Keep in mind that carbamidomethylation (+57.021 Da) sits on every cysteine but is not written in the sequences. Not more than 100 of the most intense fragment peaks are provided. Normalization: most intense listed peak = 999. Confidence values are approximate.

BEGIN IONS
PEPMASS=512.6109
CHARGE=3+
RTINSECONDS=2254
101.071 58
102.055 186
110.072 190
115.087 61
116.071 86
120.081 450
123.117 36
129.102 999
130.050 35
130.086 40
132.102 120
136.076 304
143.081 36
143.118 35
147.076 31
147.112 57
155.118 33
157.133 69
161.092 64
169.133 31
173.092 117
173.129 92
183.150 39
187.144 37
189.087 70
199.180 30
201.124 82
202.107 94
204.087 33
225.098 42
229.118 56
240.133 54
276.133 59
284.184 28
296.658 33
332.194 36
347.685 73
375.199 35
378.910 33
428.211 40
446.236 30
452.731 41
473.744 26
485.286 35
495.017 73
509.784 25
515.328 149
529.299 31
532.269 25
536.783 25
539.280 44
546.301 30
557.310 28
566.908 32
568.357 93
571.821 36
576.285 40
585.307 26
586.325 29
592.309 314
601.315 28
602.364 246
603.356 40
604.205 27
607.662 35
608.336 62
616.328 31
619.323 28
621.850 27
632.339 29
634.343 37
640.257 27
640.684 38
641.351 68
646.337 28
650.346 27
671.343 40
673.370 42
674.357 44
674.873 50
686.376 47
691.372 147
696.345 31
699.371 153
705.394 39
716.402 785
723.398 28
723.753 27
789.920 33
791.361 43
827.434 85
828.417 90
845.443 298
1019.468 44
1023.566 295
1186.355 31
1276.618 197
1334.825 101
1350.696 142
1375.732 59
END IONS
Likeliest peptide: STKFQVENSNRLL (prob. 99%)
Modified residues: none
Molecular formula: C66H110N20O22
Calculated monoisotopic mass: 1534.8104 Da
Error: +0.3 ppm
Explained intensity: 39%
Source protein: Alpha-2-macroglobulin (A2M, Q7SIH1)
Species: Bos taurus
Residues whose order the peaks leave open: S1-T2, K3-F4, N10-L12
Explained peaks: y6 at 716.402 | Imm-F at 120.081 | b5 at 592.309 | y7 at 845.443 | y5 at 602.364 | Imm-E at 102.055 | y6-NH3 at 699.371 | y4 at 515.328 | b6 at 691.372 | y1 at 132.102 | y7-NH3 at 828.417 | y7-H2O at 827.434 | b2 at 189.087 | a2 at 161.092 | Imm-Q at 101.071 | b6-NH3 at 674.357 | b6-H2O at 673.370 | internal FQV at 375.199 | b5^2 at 296.658 | b4-H2O at 446.236 | y10-H2O^2 at 601.315 | y9^2 at 536.783

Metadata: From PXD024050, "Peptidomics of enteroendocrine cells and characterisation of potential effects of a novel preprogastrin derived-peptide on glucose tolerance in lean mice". Species sampled: Mus musculus. Peptides analyzed as is, no protease digest. Analysis was carried out on Q Exactive.